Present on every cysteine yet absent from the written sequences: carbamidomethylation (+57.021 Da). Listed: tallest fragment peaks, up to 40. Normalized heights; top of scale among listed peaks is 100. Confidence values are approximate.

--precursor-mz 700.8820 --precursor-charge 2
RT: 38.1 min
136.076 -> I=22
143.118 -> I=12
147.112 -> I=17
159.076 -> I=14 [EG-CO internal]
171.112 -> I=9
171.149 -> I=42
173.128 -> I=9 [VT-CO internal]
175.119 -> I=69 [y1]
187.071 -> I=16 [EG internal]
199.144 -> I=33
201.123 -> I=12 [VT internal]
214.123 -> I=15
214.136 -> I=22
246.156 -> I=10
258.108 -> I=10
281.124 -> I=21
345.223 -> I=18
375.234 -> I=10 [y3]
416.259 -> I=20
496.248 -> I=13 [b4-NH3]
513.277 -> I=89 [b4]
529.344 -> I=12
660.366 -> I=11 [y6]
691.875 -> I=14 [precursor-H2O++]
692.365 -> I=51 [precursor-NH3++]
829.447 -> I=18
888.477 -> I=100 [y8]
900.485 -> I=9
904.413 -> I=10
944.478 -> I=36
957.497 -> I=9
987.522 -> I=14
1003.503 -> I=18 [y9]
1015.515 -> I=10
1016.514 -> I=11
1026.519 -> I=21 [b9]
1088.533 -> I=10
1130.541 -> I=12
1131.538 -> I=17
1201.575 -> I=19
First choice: RIQN(+0.98)VEGVEVTR - 0.75
Observed mass: 1399.749 Da

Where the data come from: Cleaved with trypsin. Instrument: Q Exactive.